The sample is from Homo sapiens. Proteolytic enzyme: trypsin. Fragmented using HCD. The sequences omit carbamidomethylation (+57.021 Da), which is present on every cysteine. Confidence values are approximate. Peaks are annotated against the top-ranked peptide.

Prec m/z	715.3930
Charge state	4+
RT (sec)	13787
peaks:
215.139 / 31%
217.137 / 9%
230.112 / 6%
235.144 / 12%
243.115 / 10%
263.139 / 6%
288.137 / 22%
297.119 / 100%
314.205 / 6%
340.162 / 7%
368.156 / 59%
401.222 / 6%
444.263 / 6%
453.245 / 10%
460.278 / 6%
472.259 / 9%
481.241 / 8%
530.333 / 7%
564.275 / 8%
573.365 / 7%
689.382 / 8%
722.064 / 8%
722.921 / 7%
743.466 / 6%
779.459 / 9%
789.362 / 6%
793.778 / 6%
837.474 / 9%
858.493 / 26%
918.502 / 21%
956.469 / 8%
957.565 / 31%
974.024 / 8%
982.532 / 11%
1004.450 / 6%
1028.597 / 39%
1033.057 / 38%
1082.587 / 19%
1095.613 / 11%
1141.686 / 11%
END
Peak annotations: 215.139 int IT | 230.112 int TQ | 297.119 b3 | 314.205 int TLV | 340.162 a4 | 368.156 b4 | 444.263 y7++ | 453.245 a5 | 481.241 b5 | 564.275 b6-H2O | 722.064 y18+++ | 722.921 y12++ | 779.459 y13++ | 918.502 y15++ | 974.024 y16-NH3++ | 982.532 y16++ | 1033.057 y17++ | 1082.587 y18++ | 1095.613 y9
Peptide: [-17.0265]-QGQAITLVTQYDIHLVHAIEEQIKK - fairly high, 90%
Elemental formula: C129H208N34O39
Monoisotopic mass: 2857.5338 Da
Matched intensity: 60%
Neutral mass: 2857.543 Da
Order not shown by the fragments: Q1-Q3, T6-L7, Y11-D12, H14-V16, H17-A18, I19-K25